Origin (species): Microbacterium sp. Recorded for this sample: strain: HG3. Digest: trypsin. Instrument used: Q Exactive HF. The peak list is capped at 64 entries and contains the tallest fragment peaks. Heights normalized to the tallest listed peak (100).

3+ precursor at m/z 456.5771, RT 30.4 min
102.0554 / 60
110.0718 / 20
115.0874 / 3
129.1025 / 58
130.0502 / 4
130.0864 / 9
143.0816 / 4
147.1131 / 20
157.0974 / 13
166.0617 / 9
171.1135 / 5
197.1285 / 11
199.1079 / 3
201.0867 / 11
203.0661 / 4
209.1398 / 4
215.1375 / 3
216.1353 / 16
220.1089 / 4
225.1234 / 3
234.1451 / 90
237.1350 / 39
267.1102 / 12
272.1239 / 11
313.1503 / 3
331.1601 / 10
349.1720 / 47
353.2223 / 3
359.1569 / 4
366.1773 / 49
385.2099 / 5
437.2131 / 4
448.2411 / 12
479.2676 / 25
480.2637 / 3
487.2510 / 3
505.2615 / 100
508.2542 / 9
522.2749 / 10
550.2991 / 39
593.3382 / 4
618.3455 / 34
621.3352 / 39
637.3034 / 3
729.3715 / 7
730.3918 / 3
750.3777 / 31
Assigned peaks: 147.1131 y(1) +K, 234.1451 y(2) +S, 349.1720 y(3) +D, 448.2411 y(4) +V, 505.2615 y(5) +G, 618.3455 y(6) +L, 237.1350 b(2) +VH, 366.1773 b(3) +E, 550.2991 b(5) +IA, 621.3352 b(6) +A, 750.3777 b(7) +E, 129.1025 y(1)-H2O, 130.0864 y(1)-NH3, 216.1353 y(2)-H2O, 331.1601 y(3)-H2O, 487.2510 y(5)-H2O, 729.3715 y(7)-H2O, 209.1398 a(2), 593.3382 a(6), 115.0874 AA-CO internal, 143.0816 AA internal, 157.0974 GV internal, 171.1135 LG internal, 201.0867 AE internal, 203.0661 DS internal, 267.1102 HE internal, 272.1239 AAE internal, 359.1569 GVDS internal, 385.2099 EIAA internal, 102.0554 immonium E, 110.0718 immonium H
Sequence: VHEIAAELGVDSK (99%)
Modified residues: none; Formula: C59H98N16O21; Precursor error: +0.2 ppm; Share of listed intensity explained: 88%; Backbone bonds with an ion: 10 of 12; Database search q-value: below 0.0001; Neutral mass: 1366.709 Da